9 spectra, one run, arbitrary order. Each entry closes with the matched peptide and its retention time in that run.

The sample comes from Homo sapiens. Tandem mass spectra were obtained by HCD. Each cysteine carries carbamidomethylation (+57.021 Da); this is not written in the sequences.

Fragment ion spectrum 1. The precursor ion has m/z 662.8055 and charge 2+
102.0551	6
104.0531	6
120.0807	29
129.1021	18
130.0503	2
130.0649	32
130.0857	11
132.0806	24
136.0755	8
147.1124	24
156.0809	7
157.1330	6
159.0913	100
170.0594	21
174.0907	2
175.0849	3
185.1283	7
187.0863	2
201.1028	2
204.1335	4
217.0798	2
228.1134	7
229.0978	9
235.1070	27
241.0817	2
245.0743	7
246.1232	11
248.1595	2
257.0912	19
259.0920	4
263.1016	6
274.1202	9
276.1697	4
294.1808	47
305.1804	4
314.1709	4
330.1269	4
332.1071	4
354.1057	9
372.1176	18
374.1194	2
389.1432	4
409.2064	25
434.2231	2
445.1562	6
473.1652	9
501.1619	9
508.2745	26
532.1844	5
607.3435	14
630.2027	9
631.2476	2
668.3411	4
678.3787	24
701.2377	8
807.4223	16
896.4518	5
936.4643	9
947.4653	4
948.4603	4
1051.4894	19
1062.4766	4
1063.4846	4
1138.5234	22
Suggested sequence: WSDEEAVVDFK
Confidence: 99%
Could also be: nothing close
Peak assignments:
159.0913 immonium W
294.1808 y(2)
120.0807 immonium F
235.1070 internal-DF-CO
508.2745 y(4)
409.2064 y(3)
147.1124 y(1)
678.3787 y(6)
1138.5234 y(10)
1051.4894 y(9)
129.1021 y(1)-H2O
807.4223 y(7)
607.3435 y(5)
246.1232 a(2)
130.0857 y(1)-NH3
274.1202 b(2)
936.4643 y(8)
245.0743 internal-DE
102.0551 immonium E
445.1562 internal-DEEA
263.1016 internal-DF
276.1697 y(2)-H2O
332.1071 internal-SDE
314.1709 internal-VVD
259.0920 internal-EE
389.1432 b(3)
330.1269 internal-EEA
241.0817 internal-EE-H2O
217.0798 internal-DE-CO
374.1194 internal-DEE
RT (min): 75.2

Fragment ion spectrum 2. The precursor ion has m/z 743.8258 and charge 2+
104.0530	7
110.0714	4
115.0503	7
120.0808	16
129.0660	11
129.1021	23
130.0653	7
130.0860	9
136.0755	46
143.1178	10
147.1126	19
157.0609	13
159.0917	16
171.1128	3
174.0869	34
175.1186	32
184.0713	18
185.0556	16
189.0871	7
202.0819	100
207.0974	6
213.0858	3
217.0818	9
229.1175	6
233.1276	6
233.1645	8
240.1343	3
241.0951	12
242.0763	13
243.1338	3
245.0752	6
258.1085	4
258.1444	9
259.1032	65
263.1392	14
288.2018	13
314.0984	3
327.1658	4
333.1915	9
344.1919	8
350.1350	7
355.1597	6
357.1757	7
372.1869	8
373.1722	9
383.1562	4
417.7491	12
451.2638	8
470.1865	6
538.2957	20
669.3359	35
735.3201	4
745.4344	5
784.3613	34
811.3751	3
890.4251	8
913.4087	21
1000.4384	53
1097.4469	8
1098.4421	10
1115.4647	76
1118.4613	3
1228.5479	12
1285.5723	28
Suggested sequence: NSGLDSEDMSYLR
Confidence: 99%
Could also be: nothing close
Peak assignments:
202.0819 b(2)
1115.4647 y(9)
259.1032 b(3)
1000.4384 y(8)
136.0755 immonium Y
669.3359 y(5)
784.3613 y(6)
174.0869 a(2)
175.1186 y(1)
1285.5723 y(11)
913.4087 y(7)
538.2957 y(4)
184.0713 b(2)-H2O
185.0556 b(2)-NH3
242.0763 b(3)-NH3
288.2018 y(2)
241.0951 b(3)-H2O
1228.5479 y(10)
1098.4421 y(9)-NH3
143.1178 internal-GL-CO
258.1444 internal-SGL
217.0818 internal-SE
373.1722 internal-SGLD
372.1869 b(4)
344.1919 a(4)
451.2638 y(3)
1097.4469 y(9)-H2O
189.0871 internal-SE-CO
104.0530 immonium M
245.0752 internal-ED
355.1597 b(4)-NH3
470.1865 b(5)-NH3
229.1175 internal-LD
240.1343 internal-SGL-H2O
171.1128 internal-GL
RT (min): 61.4

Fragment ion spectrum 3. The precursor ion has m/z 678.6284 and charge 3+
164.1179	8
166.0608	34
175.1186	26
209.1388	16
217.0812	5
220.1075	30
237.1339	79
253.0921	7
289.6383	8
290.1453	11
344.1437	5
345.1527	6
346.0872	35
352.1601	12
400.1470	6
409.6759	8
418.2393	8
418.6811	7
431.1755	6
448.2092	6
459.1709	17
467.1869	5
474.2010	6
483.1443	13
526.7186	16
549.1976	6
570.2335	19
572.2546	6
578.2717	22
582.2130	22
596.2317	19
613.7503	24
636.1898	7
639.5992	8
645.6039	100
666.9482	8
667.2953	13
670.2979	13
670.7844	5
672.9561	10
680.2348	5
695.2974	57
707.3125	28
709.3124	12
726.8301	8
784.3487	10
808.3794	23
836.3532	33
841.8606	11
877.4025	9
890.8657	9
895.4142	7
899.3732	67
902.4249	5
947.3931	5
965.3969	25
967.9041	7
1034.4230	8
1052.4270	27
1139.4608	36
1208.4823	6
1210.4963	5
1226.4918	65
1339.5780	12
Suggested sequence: VHDDDLLSSSEEECKDR
Confidence: 99%
Could also be: nothing close
Peak assignments:
645.6039 y(16)^3+
237.1339 b(2)
899.3732 y(15)^2+
1226.4918 y(10)
695.2974 b(6)
1139.4608 y(9)
346.0872 internal-DDD
836.3532 y(6)
707.3125 y(5)
1052.4270 y(8)
175.1186 y(1)
965.3969 y(7)
613.7503 y(10)^2+
808.3794 b(7)
578.2717 y(4)
582.2130 b(5)
570.2335 y(9)^2+
459.1709 internal-DDDL
526.7186 y(8)^2+
209.1388 a(2)
670.2979 y(11)^2+
483.1443 internal-HDDD
352.1601 b(3)
1339.5780 y(11)
290.1453 y(2)
841.8606 y(14)^2+
784.3487 y(13)^2+
672.9561 p-NH3^3+
877.4025 b(8)-H2O
890.8657 y(15)-NH3^2+
726.8301 y(12)^2+
409.6759 y(6)-H2O^2+
1034.4230 y(8)-H2O
418.2393 y(3)
289.6383 y(4)^2+
253.0921 internal-HD
967.9041 y(16)^2+
895.4142 b(8)
418.6811 y(6)^2+
1208.4823 y(10)-H2O
345.1527 y(5)-H2O^2+
448.2092 b(8)^2+
474.2010 y(7)-H2O^2+
344.1437 internal-DDL
217.0812 internal-SE
947.3931 y(7)-H2O
467.1869 b(4)
RT (min): 23.5

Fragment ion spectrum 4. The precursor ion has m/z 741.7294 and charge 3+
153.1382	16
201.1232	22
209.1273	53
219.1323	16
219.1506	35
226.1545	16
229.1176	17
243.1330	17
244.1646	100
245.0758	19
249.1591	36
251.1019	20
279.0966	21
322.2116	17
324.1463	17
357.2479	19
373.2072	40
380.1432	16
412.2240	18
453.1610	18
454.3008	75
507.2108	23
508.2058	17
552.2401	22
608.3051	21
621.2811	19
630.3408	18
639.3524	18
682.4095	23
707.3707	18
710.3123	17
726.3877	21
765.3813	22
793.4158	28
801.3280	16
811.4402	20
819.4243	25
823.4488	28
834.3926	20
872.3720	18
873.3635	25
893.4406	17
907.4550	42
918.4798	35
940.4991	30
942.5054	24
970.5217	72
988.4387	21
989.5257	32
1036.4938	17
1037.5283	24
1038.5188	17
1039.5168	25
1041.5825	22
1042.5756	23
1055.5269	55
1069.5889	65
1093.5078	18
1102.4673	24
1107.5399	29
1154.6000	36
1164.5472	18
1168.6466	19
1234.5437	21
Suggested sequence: VFPRPEPFVVDEEIDPIPK
Confidence: 99%
Could also be: nothing close
Peak assignments:
244.1646 y(2)
454.3008 y(4)
970.5217 b(8)
1069.5889 b(9)
1055.5269 y(9)
1154.6000 y(10)
219.1506 a(2)
940.4991 y(8)
823.4488 b(7)
819.4243 b(14)-NH3^2+
1037.5283 y(9)-H2O
682.4095 y(6)
1041.5825 a(9)
726.3877 b(6)
811.4402 y(7)
357.2479 y(3)
1168.6466 b(10)
412.2240 b(7)^2+
1038.5188 y(9)-NH3
226.1545 y(2)-H2O
RT (min): 139.0

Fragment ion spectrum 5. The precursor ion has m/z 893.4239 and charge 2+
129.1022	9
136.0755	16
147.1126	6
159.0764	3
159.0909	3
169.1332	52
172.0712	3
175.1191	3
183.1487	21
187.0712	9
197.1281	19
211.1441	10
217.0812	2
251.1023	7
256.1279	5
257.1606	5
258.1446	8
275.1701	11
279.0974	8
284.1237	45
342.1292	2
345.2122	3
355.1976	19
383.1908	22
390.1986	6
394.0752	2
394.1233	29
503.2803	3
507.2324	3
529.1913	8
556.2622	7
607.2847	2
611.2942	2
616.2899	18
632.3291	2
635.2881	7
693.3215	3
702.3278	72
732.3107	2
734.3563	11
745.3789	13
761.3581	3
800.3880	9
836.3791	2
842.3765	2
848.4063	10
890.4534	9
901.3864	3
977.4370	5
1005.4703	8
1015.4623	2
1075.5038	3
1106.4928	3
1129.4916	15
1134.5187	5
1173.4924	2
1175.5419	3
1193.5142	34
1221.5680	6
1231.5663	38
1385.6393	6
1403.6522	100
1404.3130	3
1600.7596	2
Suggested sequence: GEPVPISEESEELDQK
Confidence: 99%
Could also be: nothing close
Peak assignments:
1403.6522 y(12)
702.3278 y(12)^2+
169.1332 internal-PV-CO
284.1237 b(3)
1193.5142 y(10)
383.1908 b(4)
183.1487 internal-PI-CO
197.1281 internal-PV
355.1976 a(4)
275.1701 y(2)
848.4063 y(7)
211.1441 internal-PI
800.3880 y(14)^2+
187.0712 b(2)
129.1022 y(1)-H2O
258.1446 y(2)-NH3
556.2622 internal-PISEE
147.1126 y(1)
390.1986 y(3)
1385.6393 y(12)-H2O
256.1279 a(3)
977.4370 y(8)
257.1606 y(2)-H2O
159.0764 a(2)
503.2803 y(4)
761.3581 y(6)
1106.4928 y(9)
693.3215 y(12)-H2O^2+
632.3291 y(5)
217.0812 internal-SE
RT (min): 53.2

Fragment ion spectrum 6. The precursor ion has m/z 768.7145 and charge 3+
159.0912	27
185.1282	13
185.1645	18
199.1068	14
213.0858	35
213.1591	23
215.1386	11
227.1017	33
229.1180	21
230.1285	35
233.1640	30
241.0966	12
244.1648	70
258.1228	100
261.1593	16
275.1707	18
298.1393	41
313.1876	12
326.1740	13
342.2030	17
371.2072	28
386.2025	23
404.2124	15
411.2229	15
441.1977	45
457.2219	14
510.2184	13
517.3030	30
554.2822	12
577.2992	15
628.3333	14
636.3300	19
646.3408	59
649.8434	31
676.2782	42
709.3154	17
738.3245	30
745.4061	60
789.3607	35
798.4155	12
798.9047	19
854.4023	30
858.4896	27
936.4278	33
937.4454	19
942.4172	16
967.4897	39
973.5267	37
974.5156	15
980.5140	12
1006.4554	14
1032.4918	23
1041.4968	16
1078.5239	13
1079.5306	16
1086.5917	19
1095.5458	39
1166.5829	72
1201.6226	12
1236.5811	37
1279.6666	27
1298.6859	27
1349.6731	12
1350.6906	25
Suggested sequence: IFSTMEPEAPDLDLVEIEQK
Confidence: 99%
Could also be: nothing close
Peak assignments:
745.4061 y(6)
646.3408 y(5)
441.1977 internal-PDLD
298.1393 internal-PEA
973.5267 y(8)
649.8434 y(11)^2+
233.1640 a(2)
517.3030 y(4)
1298.6859 y(11)
858.4896 y(7)
386.2025 y(3)-H2O
1086.5917 y(9)
275.1707 y(2)
342.2030 internal-LDL
709.3154 b(6)
261.1593 b(2)
404.2124 y(3)
1006.4554 b(9)
628.3333 y(5)-H2O
510.2184 internal-PEAPD
798.4155 y(14)^2+
1201.6226 y(10)
554.2822 internal-PDLDL
RT (min): 165.2

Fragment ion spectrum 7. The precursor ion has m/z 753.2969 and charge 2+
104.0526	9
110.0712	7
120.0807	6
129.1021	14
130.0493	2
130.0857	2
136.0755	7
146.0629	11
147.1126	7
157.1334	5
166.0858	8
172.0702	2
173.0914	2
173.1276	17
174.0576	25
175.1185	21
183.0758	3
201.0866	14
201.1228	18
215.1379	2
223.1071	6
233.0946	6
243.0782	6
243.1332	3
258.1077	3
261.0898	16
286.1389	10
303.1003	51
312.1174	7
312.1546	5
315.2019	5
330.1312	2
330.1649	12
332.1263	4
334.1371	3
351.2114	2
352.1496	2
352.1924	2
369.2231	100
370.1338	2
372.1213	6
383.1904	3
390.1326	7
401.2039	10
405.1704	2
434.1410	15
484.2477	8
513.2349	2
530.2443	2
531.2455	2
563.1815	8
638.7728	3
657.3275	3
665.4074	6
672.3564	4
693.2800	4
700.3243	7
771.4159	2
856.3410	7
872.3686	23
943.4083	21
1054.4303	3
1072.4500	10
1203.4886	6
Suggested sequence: (+42.01)-MEMEAGDTDDPPR
Confidence: 99%
Could also be: nothing close
Peak assignments:
369.2231 y(3)
303.1003 b(2)
174.0576 b(1)
872.3686 y(8)
943.4083 y(9)
175.1185 y(1)
261.0898 internal-EM
434.1410 b(3)
201.0866 internal-EA
146.0629 a(1)
1072.4500 y(10)
104.0526 immonium M
484.2477 y(4)
563.1815 b(4)
700.3243 y(6)
390.1326 internal-EME
233.0946 internal-EM-CO
372.1213 internal-EME-H2O
243.0782 internal-EM-H2O
1203.4886 y(11)
332.1263 internal-MEA
1054.4303 y(10)-H2O
258.1077 internal-EAG
183.0758 internal-EA-H2O
351.2114 y(3)-H2O
352.1924 y(3)-NH3
173.0914 internal-EA-CO
RT (min): 50.6

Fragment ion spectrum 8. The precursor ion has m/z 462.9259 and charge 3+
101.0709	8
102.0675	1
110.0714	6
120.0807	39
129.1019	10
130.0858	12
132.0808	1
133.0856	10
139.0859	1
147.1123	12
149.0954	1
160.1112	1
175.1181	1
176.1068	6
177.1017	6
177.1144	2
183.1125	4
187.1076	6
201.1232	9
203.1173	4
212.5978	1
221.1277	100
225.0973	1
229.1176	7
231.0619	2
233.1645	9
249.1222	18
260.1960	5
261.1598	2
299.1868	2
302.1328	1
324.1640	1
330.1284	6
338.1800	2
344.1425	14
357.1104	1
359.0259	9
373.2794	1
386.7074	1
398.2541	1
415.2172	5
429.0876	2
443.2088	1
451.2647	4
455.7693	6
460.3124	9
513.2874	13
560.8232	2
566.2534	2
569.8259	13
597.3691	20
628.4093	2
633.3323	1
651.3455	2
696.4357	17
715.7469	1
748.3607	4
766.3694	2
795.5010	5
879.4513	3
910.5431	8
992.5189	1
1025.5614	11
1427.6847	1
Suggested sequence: TFLDDVVHSLLK
Confidence: 99%
Could also be: nothing close
Peak assignments:
221.1277 a(2)
120.0807 immonium F
597.3691 y(5)
249.1222 b(2)
696.4357 y(6)
344.1425 internal-LDD
569.8259 y(10)^2+
513.2874 y(9)^2+
147.1123 y(1)
130.0858 y(1)-NH3
1025.5614 y(9)
129.1019 y(1)-H2O
233.1645 internal-FL-CO
460.3124 y(4)
201.1232 internal-SL
910.5431 y(8)
229.1176 internal-LD
110.0714 immonium H
455.7693 y(8)^2+
330.1284 internal-DDV
260.1960 y(2)
795.5010 y(7)
183.1125 internal-SL-H2O
451.2647 internal-HSLL
338.1800 internal-HSL
231.0619 internal-DD
299.1868 y(5)^2+
261.1598 internal-FL
560.8232 y(10)-H2O^2+
443.2088 internal-LDDV
324.1640 internal-VHS
398.2541 y(7)^2+
373.2794 y(3)
225.0973 internal-HS
RT (min): 210.2

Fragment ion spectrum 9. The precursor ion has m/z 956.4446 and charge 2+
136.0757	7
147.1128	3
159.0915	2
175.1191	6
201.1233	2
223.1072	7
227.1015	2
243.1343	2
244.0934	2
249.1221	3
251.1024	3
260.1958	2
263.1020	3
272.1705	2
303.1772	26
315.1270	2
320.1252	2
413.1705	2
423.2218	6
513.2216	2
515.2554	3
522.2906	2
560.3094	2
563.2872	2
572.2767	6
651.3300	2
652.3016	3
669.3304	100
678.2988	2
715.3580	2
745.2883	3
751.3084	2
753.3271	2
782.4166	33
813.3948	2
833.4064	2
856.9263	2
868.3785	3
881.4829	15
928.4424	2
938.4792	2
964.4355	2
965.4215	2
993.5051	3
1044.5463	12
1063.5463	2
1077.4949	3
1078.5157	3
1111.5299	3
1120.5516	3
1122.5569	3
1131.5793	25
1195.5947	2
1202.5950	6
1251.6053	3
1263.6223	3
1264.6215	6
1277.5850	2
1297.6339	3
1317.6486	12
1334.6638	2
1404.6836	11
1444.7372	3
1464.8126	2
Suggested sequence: FDSGTSWSYVLPGPDQR
Confidence: 99%
Could also be: nothing close
Peak assignments:
669.3304 y(6)
782.4166 y(7)
303.1772 y(2)
1131.5793 y(10)
881.4829 y(8)
1317.6486 y(11)
1044.5463 y(9)
1404.6836 y(12)
223.1072 internal-SY-CO
136.0757 immonium Y
175.1191 y(1)
572.2767 y(5)
652.3016 y(6)-NH3
263.1020 b(2)
251.1024 internal-SY
515.2554 y(4)
159.0915 immonium W
244.0934 internal-DQ
RT (min): 118.8